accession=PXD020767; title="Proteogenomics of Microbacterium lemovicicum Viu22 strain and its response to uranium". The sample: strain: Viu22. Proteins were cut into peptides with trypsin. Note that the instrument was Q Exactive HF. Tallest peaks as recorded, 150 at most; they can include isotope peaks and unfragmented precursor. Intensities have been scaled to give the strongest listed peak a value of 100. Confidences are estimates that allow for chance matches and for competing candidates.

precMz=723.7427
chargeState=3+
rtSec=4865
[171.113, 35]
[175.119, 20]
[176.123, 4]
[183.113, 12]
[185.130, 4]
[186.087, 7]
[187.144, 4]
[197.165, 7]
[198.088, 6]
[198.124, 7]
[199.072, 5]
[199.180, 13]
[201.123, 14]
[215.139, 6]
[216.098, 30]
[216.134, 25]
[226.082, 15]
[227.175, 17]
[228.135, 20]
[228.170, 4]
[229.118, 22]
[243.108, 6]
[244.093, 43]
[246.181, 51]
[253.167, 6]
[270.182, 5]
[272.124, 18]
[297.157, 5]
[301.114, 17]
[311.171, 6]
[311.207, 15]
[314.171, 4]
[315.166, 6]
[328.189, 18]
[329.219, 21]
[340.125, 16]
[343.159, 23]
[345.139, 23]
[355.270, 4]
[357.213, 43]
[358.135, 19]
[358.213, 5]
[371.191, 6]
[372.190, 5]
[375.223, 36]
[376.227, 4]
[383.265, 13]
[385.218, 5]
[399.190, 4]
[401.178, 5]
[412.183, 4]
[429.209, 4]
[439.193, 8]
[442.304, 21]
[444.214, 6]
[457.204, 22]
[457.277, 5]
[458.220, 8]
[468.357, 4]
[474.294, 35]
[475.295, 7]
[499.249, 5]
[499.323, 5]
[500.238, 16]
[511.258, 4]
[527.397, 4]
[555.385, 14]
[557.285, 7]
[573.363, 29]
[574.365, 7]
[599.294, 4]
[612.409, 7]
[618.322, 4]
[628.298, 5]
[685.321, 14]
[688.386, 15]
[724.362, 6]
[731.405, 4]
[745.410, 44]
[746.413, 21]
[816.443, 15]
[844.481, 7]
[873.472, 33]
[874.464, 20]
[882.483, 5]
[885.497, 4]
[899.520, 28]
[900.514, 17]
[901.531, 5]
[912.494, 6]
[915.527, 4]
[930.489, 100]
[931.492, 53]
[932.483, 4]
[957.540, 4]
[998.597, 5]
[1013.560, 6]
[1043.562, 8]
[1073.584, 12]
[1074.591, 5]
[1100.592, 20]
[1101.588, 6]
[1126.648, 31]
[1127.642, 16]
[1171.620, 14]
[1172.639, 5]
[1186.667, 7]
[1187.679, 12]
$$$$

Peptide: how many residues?
Residue count: 22.

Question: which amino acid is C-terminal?
Residue: lysine (K).

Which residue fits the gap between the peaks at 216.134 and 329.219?
The separation is 113.085, consistent with leucine or isoleucine (L/I) at residue mass 113.084.

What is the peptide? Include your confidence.
SKLILTNEVAGLGGAGDVVEVK
Confidence: near certain
Not ruled out: n/a

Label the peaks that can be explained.
171.113 int(VA), 186.087 int(GGA), 187.144 int(LT-CO), 198.088 int(TN-H2O), 198.124 b2-H2O, 199.180 int(LI-CO), 201.123 int(EV-CO), 215.139 int(LT), 216.098 int(TN), 216.134 b2, 226.082 int(NE-H2O), 227.175 int(LI), 228.135 int(VAG), 228.170 y2-H2O, 229.118 int(EV), 243.108 int(GGAG), 244.093 int(NE), 246.181 y2, 272.124 int(GDV), 301.114 int(GAGD), 311.207 b3-H2O, 314.171 int(DVV), 328.189 int(VVE), 329.219 b3, 343.159 int(NEV), 345.139 int(TNE), 355.270 int(KLI), 357.213 y3-H2O, 358.213 y3-H2O+i, 371.191 int(GDVV), 375.223 y3, 376.227 y3+i, 442.304 b4, 468.357 int(KLIL), 474.294 y4, 475.295 y4+i, 555.385 b5, 573.363 y5, 574.365 y5+i, 688.386 y6, 745.410 y7, 746.413 y7+i, 816.443 y8, 873.472 y9, 882.483 b8-NH3, 899.520 b8, 912.494 y10-H2O, 930.489 y10, 931.492 y10+i, 998.597 b9, 1043.562 y11, 1100.592 y12, 1101.588 y12+i, 1126.648 b11, 1127.642 b11+i, 1171.620 y13

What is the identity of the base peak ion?
What appears at m/z 930.489 is y10, namely the last 10 residues (GGAGDVVEVK), charge 1+.

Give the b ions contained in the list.
b2, b3, b4, b5, b8, b9 and b11.

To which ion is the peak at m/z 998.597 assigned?
The peak at m/z 998.597 is the ion b9, which here means the first 9 residues (SKLILTNEV), charge 1+.

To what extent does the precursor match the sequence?
Using the theoretical m/z of 723.7424, one obtains an error of +0.5 ppm.